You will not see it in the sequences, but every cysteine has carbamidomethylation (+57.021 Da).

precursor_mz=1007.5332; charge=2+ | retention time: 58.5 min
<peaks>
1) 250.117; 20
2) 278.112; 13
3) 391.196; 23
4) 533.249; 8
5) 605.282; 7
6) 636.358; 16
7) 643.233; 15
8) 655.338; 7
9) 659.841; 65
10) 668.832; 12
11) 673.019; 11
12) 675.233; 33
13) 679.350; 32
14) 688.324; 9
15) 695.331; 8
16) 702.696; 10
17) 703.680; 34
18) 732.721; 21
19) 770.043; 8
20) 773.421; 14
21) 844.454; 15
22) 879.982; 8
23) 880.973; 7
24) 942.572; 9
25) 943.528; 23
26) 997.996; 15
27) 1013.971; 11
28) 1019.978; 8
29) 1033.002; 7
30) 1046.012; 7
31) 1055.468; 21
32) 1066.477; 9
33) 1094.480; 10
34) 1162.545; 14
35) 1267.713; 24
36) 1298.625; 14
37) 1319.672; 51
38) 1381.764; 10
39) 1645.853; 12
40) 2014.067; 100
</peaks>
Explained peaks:
ion	m/z
y7	773.421
y8 +A	844.454
y9 +V	943.528
y12 +PQV	1267.713
y13 +N	1381.764
b2 +NY	278.112
b3 +I	391.196
a2	250.117
precursor	2014.067
Proposed peptide: NYIIENPQVVAIEAQGQK (confidence 90%)
Chemical formula: C89H144N24O29; Theoretical neutral mass: 2013.0531 Da; Error: -0.6 ppm; Backbone bonds with an ion: 7 of 17; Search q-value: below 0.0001; From protein: Nascent polypeptide-associated complex protein (nac, A0A1N5SP49); Protein positions: 39-56; Order not fixed by the main ion series: N1-Y2, I4-E5, P7-V9, I12-K18

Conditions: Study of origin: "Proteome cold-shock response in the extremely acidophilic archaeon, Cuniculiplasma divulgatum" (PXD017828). This one is from Cuniculiplasma divulgatum. Protease: trypsin.